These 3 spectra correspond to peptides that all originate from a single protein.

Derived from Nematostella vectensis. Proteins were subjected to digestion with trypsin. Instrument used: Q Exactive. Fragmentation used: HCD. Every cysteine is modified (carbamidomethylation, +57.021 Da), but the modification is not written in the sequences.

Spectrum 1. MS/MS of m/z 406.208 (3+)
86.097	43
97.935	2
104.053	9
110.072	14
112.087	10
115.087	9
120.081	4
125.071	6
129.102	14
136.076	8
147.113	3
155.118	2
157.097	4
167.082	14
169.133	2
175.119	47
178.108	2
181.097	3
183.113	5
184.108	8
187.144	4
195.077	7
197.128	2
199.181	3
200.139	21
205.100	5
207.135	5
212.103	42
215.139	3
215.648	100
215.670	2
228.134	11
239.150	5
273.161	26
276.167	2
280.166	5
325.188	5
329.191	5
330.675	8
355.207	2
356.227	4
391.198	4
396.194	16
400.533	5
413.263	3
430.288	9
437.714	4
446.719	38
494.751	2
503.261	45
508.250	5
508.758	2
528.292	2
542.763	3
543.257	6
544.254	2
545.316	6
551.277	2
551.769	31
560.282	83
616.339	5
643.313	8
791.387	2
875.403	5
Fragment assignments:
86.097 imm(L/I)
104.053 imm(M)
112.087 imm(R-NH3)
175.119 y1
184.108 a2
187.144 LT-CO internal
195.077 b2-NH3
197.128 LT-H2O internal
200.139 NL-CO internal
207.135 y3-NH3++
212.103 b2
215.139 LT internal
215.648 y3++
228.134 NL internal
273.161 y4++
325.188 b3
330.675 y5++
396.194 y6++
400.533 p-NH3+++
413.263 y3-NH3
430.288 y3
437.714 y7-H2O++
446.719 y7++
494.751 y8-NH3++
503.261 y8++
528.292 y4-NH3
545.316 y4
551.277 y9-H2O++
551.769 y9-NH3++
560.282 y9++
643.313 y5-NH3
791.387 y6
875.403 y7-NH3
Peptide: PNLTMDDVRR
Confidence: very high
Could also be: n/a

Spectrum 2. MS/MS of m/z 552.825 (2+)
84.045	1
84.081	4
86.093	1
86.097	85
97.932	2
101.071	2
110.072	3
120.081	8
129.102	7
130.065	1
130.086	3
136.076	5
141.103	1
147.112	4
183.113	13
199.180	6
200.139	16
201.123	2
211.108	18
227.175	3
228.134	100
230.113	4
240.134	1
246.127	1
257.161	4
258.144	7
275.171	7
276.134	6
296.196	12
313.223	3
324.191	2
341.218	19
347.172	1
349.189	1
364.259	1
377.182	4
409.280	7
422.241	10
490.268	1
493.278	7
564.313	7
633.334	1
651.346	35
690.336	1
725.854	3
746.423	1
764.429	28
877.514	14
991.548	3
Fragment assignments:
84.045 imm(Q-NH3)
84.081 imm(K-NH3)
86.097 imm(L/I)
101.071 imm(Q)
120.081 imm(F)
129.102 y1-H2O
130.086 y1-NH3
147.112 y1
183.113 LS-H2O internal
199.180 IL-CO internal
200.139 a2
201.123 LS internal
211.108 b2-NH3
227.175 IL internal
228.134 b2
230.113 SAA internal
257.161 y2-H2O
258.144 y2-NH3
275.171 y2
276.134 FQ internal
313.223 a3
324.191 b3-NH3
341.218 b3
347.172 AFQ internal
377.182 SAAF internal
422.241 y3
493.278 y4
564.313 y5
633.334 y6-H2O
651.346 y6
746.423 y7-H2O
764.429 y7
877.514 y8
991.548 y9
Peptide: LNILSAAFQK
Confidence: very high
Could also be: n/a

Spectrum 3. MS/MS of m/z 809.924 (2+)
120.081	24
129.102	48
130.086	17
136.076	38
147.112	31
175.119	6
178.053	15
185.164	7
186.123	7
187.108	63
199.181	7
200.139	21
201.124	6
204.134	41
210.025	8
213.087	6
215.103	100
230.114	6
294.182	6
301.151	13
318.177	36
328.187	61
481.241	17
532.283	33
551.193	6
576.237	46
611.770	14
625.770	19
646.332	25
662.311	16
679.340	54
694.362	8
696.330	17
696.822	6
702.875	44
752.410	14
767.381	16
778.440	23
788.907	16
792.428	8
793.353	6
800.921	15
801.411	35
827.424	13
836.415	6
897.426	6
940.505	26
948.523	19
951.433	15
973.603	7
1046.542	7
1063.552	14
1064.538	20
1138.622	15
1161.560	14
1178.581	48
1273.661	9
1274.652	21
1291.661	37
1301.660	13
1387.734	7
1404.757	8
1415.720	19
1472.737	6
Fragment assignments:
129.102 y1-H2O
130.086 y1-NH3
136.076 imm(Y)
147.112 y1
186.123 y2-H2O
187.108 a2
204.134 y2
215.103 b2
301.151 y3-NH3
318.177 y3
328.187 b3
481.241 y4
532.283 y9++
646.332 y11++
662.311 y6-NH3
679.340 y6
694.362 y12-NH3++
702.875 y12++
752.410 y13++
792.428 y7
800.921 p-H2O++
801.411 p-NH3++
827.424 b7
940.505 b8
948.523 y8
1063.552 y9
1138.622 b10
1161.560 y10-NH3
1178.581 y10
1273.661 y11-H2O
1274.652 y11-NH3
1291.661 y11
1301.660 b11
1387.734 y12-NH3
1404.757 y12
1415.720 b12
1472.737 b13
Peptide: DVIIDDRLPTYNGK
Confidence: very high
Could also be: n/a

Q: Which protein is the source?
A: Uncharacterized protein (NEMVEDRAFT_v1g243450, A7S7W7).

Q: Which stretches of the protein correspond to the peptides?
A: PNLTMDDVRR (2-11), DVIIDDRLPTYNGK (123-136), LNILSAAFQK (646-655).

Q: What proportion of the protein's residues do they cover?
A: The coverage comes to 34 of 678 residues, or 5%.